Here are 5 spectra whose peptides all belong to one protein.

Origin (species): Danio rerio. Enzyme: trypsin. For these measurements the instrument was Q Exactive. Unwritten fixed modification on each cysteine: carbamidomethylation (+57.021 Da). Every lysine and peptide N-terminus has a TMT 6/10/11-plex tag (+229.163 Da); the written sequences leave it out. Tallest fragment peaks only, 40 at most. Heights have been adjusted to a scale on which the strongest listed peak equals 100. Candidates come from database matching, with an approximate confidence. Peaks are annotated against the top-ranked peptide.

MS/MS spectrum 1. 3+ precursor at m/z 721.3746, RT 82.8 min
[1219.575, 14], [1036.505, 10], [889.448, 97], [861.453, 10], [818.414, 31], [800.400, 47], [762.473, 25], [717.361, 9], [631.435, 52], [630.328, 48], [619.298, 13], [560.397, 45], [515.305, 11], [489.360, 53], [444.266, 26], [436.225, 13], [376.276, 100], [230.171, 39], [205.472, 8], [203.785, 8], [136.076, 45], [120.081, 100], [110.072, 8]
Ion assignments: 120.081 -> imm. F, 136.076 -> imm. Y, 230.171 -> cleaved tag, 376.276 -> y1, 444.266 -> b2, 489.360 -> y2, 515.305 -> b3, 560.397 -> y3, 630.328 -> b4, 631.435 -> y4, 717.361 -> b5, 762.473 -> y5, 800.400 -> b6-H2O, 818.414 -> b6, 861.453 -> a7, 889.448 -> b7, 1036.505 -> b8, 1219.575 -> b10-H2O
Best hit: VDADSTAFNSYMAALK (99%)

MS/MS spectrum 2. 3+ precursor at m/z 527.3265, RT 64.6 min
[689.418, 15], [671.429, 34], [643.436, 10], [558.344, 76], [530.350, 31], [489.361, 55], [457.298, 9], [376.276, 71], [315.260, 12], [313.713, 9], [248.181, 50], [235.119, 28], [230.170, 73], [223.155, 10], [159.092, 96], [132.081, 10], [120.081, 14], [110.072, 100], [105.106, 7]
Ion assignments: 110.072 -> imm. H, 159.092 -> imm. W, 230.170 -> cleaved tag, 235.119 -> int. PH, 313.713 -> y3++, 315.260 -> a1, 376.276 -> y1, 457.298 -> b2, 489.361 -> y2, 530.350 -> a3, 558.344 -> b3, 643.436 -> a4, 671.429 -> b4
Best hit: INTLWPHIK (99%)

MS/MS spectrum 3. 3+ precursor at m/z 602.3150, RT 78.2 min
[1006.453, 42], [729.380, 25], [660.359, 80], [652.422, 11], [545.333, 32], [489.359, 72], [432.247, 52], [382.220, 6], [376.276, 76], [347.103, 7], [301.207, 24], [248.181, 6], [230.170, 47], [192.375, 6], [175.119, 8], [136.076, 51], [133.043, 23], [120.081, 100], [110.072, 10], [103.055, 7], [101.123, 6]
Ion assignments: 120.081 -> imm. F, 133.043 -> imm. C(cam), 136.076 -> imm. Y, 230.170 -> cleaved tag, 301.207 -> b1, 347.103 -> int. DCA, 376.276 -> y1, 432.247 -> b2, 489.359 -> y2, 545.333 -> b3, 652.422 -> y3, 660.359 -> b4, 1006.453 -> b7
Best hit: AMLDCADFYIK (99%)

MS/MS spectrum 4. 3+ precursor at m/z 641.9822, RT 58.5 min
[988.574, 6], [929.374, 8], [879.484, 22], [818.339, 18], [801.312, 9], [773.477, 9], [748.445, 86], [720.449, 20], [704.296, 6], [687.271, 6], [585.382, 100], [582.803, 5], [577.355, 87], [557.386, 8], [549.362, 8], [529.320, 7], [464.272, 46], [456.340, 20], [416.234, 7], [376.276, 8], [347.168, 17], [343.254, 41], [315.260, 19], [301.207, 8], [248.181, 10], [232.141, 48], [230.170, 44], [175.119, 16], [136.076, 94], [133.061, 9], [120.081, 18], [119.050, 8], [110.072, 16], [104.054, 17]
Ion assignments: 104.054 -> imm. M, 136.076 -> imm. Y, 175.119 -> y1, 230.170 -> cleaved tag, 232.141 -> y2, 315.260 -> a1, 343.254 -> b1, 347.168 -> y3, 456.340 -> b2, 557.386 -> a3, 585.382 -> b3, 687.271 -> y6-NH3, 704.296 -> y6, 720.449 -> a4, 748.445 -> b4, 801.312 -> y7-NH3, 818.339 -> y7, 879.484 -> b5, 929.374 -> y8-NH3
Best hit: IIEYMVQNNQDDGR (99%)

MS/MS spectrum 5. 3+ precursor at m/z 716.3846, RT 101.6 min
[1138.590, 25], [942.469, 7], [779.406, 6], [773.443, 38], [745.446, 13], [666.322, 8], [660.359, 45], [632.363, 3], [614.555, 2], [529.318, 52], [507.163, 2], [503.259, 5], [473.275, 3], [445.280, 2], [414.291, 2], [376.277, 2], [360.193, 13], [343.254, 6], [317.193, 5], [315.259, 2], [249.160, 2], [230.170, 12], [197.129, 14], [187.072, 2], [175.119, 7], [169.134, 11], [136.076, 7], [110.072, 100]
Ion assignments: 110.072 -> imm. H, 136.076 -> imm. Y, 169.134 -> int. VP-CO, 175.119 -> y1, 187.072 -> int. AD, 197.129 -> int. VP, 230.170 -> cleaved tag, 315.259 -> a1, 317.193 -> y3, 343.254 -> b1, 360.193 -> int. PVY, 414.291 -> b2, 473.275 -> int. PVYL, 503.259 -> y5, 529.318 -> b3, 632.363 -> a4, 660.359 -> b4, 666.322 -> y6, 745.446 -> a5, 773.443 -> b5, 779.406 -> y7, 942.469 -> y8, 1138.590 -> y10
Best hit: LADMLHVPVYLYGEAAR (99%)

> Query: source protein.
Formimidoyltransferase-cyclodeaminase (ftcd, A0A8M1PIL2).

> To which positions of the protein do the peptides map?
LADMLHVPVYLYGEAAR (115-131), AMLDCADFYIK (277-287), IIEYMVQNNQDDGR (321-334), VDADSTAFNSYMAALK (409-424), INTLWPHIK (458-466).

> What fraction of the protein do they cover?
12%, that is 67 of 540 residues.